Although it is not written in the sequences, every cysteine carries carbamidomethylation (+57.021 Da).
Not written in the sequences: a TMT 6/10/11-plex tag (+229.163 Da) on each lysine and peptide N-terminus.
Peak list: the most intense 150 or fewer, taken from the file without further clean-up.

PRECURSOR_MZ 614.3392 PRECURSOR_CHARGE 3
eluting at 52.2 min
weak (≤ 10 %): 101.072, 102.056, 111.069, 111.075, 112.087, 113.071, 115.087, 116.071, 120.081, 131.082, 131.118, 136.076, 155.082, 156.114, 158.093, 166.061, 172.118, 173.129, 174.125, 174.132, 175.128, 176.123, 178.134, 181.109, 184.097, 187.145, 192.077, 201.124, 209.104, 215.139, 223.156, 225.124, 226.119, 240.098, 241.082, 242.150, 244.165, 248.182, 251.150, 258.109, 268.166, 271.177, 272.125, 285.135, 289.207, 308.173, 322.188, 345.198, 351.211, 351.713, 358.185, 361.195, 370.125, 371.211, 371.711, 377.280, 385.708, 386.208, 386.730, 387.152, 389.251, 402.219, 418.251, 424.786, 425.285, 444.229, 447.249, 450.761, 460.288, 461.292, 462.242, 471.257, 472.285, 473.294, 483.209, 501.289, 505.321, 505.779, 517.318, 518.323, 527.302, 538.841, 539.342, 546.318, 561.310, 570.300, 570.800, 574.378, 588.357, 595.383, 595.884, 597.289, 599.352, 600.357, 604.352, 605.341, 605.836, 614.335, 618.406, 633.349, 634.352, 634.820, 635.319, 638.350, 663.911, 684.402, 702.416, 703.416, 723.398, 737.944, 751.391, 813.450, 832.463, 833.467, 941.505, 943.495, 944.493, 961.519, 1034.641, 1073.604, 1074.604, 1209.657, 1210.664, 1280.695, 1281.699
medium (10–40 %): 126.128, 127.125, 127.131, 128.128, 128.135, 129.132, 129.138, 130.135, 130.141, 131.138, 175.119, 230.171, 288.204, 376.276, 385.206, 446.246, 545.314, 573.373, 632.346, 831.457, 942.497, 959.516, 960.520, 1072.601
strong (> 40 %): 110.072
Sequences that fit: unassigned
Observed mass: 1839.996 Da

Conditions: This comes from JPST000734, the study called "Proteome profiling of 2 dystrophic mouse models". Source organism: Mus musculus. Sample conditions: strain: C57BL/6 background; material: tibialis anterior muscle; health: mixed: healthy and Duchenne muscular dystrophy models; time: 16 weeks of age; multiplexed genotypes: wild type, mdx, mdx52 (3 mice each); fraction: IEF fraction 53. For digestion, trypsin was used. How were the spectra acquired? On Q Exactive, using HCD.